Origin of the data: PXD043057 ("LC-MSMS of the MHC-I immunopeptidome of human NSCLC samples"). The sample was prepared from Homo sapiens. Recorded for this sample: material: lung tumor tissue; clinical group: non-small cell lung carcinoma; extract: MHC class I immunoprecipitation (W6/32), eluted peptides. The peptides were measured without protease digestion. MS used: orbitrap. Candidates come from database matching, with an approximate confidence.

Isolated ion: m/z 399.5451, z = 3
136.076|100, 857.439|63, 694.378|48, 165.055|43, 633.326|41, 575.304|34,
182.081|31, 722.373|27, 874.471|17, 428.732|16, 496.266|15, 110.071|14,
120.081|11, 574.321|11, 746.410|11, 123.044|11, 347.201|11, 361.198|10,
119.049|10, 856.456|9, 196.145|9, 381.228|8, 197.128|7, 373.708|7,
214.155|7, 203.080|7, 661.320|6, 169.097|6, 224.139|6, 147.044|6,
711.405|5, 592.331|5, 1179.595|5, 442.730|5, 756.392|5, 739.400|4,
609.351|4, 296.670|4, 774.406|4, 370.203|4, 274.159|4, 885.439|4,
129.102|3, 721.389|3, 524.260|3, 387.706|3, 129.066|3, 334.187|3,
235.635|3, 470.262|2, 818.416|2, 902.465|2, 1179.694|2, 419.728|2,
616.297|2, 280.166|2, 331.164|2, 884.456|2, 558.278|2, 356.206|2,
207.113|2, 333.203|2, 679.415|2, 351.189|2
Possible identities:
#1 QLHGRFYLY, confident
PTMs: none; Calculated mass: 1195.6138 Da; Precursor mass error: -0.3 ppm; Share of listed intensity explained: 44%; Cleavages seen: 5 of 8; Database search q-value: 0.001; From protein: WD repeat-containing protein 81 (WDR81, Q562E7); Order not shown by the fragments: Q1-H3, G4-R5
Labelled peaks: 110.071 = immonium H, 120.081 = immonium F, 136.076 = immonium Y, 182.081 = y1, 214.155 = a2, 224.139 = b2-H2O, 296.670 = b5++, 351.189 = int(HGR), 361.198 = b3-H2O, 370.203 = b6++, 442.730 = b7-H2O++, 524.260 = int(GRFY), 574.321 = b5-H2O, 575.304 = b5-NH3, 592.331 = b5, 711.405 = a6, 721.389 = b6-H2O, 722.373 = b6-NH3, 739.400 = b6, 818.416 = y6, 874.471 = a7, 884.456 = b7-H2O, 885.439 = b7-NH3, 902.465 = b7